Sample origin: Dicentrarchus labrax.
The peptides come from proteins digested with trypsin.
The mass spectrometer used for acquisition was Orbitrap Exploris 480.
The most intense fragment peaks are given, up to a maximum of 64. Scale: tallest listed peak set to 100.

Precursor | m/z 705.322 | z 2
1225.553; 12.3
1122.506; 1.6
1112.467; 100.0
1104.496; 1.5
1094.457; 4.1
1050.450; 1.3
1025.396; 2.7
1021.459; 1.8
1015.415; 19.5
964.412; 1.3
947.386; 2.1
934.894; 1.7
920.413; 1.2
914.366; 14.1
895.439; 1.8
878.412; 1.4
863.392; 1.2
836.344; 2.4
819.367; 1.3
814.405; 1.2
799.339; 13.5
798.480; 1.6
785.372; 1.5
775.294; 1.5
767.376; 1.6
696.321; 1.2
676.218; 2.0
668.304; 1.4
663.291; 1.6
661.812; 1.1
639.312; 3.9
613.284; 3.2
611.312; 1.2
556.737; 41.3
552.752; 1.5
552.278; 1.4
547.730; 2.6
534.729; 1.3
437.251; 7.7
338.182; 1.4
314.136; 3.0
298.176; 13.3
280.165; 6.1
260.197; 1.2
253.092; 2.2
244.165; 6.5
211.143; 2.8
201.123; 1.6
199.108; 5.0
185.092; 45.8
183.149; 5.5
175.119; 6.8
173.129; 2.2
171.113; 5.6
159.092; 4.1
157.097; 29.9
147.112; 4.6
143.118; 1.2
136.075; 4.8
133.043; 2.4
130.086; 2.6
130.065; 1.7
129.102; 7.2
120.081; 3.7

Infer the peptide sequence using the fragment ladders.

Given a precursor m/z of 705.322 and a charge of 2+, the neutral mass equals 1408.629 Da.

Take water plus a proton (19.018) as the start and read the y series from the C-terminus:
y1 175.119: +156.101 = R
y2 338.182: +163.063 = Y
y3 437.251: +99.069 = V
y4 552.278: +115.027 = D
y5 639.312: +87.034 = S
y6 799.339: +160.027 = C(+57.02)
y7 914.366: +115.027 = D
y8 1015.415: +101.049 = T
y9 1112.467: +97.052 = P
y10 1225.553: +113.086 = L/I
From the final y ion to the whole peptide (MH+): 184.08 = perhaps P + S (order unknown)

b ladder from the N-terminus, baseline proton = 1.007:
b2 185.092: +184.085 = perhaps P + S (order unknown)
b3 298.176: +113.084 = L/I

Result: [gap 184.085]LPTDC[+57.0215]SDVYR, incomplete where a mass is shown. L stands for leucine or isoleucine, which have the same mass.

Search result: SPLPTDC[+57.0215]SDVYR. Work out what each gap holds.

- SP: calculated 184.085, observed 184.085
Peptide mass: 1408.629 Da (calculated).

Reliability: 99%
Peaks accounted for:
- imm C(cam), 133.04
- imm Y, 136.08
- a2, 157.10
- internal PT-CO, 171.11
- y1, 175.12
- internal PL-CO, 183.15
- b2, 185.09
- internal PT, 199.11
- internal PL, 211.14
- b3-H2O, 280.17
- b3, 298.18
- internal PTD, 314.14
- y2, 338.18
- y3, 437.25
- y9-H2O++, 547.73
- y4, 552.28
- y9++, 556.74
- y10++, 613.28
- y5, 639.31
- y11++, 661.81
- prec-H2O++, 696.32
- y6, 799.34
- y7, 914.37
- y8, 1015.42
- y9-H2O, 1094.46
- y9, 1112.47
- y10, 1225.55